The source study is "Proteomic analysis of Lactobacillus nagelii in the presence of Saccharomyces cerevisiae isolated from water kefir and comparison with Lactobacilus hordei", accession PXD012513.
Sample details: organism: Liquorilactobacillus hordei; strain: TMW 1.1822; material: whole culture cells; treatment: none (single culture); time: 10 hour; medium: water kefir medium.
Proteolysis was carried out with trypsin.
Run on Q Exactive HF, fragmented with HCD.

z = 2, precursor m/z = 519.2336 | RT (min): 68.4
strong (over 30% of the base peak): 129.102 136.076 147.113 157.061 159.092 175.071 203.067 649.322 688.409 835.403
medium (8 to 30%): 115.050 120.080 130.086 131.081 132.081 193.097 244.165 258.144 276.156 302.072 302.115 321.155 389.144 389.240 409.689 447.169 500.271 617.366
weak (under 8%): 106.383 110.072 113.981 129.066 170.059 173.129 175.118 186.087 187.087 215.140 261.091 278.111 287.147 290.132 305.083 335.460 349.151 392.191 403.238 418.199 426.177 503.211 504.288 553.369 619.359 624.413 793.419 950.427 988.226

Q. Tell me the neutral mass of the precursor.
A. It is 1036.453 Da, since (m/z − 1.00728) × 2 gives that value.

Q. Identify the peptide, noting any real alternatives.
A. SDWMEIEK - confident

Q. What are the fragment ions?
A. imm. W (159.092); y5 (649.322); y6 (835.403); a2 (175.071); y1-H2O (129.102); y1 (147.113); b2 (203.067); y6-NH3++ (409.689); y2 (276.156); y1-NH3 (130.086); y3 (389.240); internal DW (302.115); internal WME (447.169); y2-H2O (258.144); y4-H2O (500.271); b3 (389.144); internal ME (261.091); y7 (950.427); y6++ (418.199)
Looks chimeric with: AGGYAIM[+15.9949]LPK (2+, m/z 518.78): b2 (129.066); b3 (186.087); y2 (244.165); b4 (349.151); y4 (504.288); y5 (617.366); y6 (688.409)